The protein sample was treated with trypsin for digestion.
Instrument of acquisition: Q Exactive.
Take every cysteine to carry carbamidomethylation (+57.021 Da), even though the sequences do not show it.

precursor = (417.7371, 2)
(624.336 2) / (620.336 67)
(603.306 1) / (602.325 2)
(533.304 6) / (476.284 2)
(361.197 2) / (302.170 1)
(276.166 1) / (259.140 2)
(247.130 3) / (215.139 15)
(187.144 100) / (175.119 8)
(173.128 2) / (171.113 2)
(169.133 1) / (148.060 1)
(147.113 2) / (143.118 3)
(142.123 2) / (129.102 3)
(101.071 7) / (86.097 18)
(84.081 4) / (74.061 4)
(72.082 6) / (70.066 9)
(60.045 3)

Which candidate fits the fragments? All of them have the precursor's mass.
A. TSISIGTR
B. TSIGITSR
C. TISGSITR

Final answer: C, TISGSITR. Ion matches (b and y): 4 for A, 4 for B and 7 for C.

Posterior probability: 0.99
Peak annotations:
ion	m/z
y(1)	175.12
y(2)	276.17
y(4)	476.28
y(5)	533.30
y(6)	620.34
b(2)	215.14
b(3)	302.17
y(2)-NH3	259.14
y(6)-H2O	602.33
y(6)-NH3	603.31
a(1)	74.06
a(2)	187.14
Imm-S	60.05
Imm-L/I	86.10